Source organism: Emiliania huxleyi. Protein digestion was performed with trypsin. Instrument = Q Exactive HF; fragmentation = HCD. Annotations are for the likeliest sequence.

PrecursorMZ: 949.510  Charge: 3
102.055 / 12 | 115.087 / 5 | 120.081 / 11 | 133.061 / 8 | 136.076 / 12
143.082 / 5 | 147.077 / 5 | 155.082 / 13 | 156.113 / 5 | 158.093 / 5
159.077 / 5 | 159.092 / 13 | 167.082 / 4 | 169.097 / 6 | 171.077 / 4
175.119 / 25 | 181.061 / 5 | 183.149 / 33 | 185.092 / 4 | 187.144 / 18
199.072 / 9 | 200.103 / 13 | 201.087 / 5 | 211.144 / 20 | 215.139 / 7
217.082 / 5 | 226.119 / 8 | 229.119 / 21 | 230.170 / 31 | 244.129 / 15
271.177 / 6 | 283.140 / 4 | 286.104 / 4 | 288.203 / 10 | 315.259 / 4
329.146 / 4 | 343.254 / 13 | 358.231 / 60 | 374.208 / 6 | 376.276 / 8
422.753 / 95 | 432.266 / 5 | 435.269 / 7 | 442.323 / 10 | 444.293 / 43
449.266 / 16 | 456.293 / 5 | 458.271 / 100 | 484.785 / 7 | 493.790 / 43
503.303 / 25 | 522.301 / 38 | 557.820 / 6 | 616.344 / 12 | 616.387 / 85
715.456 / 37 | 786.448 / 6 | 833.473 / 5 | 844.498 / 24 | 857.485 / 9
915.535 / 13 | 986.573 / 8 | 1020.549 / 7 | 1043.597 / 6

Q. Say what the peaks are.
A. y1 +R = 175.12; y2 +L = 288.20; y4 +GV = 444.29; y6 +GD = 616.34; y8 +GI = 786.45; y9 +A = 857.49; y10 +Y = 1020.55; b2 +[+229.1629]-TT = 432.27; b3 +A = 503.30; b4 +L = 616.39; b5 +V = 715.46; b6 +E = 844.50; b7 +A = 915.54; b8 +A = 986.57; b9 +G = 1043.60; y1-NH3 = 158.09; y2-NH3 = 271.18; int(AAG) = 200.10; int(GAP) = 226.12; int(EAAG) = 329.15; int(PLY) = 374.21; immonium E = 102.06; immonium Y = 136.08; whole tag = 230.17

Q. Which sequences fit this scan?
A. [+229.1629]-TTALVEAAGAASESGAPLYAGIGDGVLR
Chance of being right: 99%

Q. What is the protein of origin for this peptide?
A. Tic110 (Tic110, R1ELU4), residues 465 to 492 (other genes whose proteins hold it: 1).

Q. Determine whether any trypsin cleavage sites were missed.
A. No missed sites.

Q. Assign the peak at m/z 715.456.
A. Identity of m/z 715.456: b5 - the first 5 residues (TTALV), charge 1+.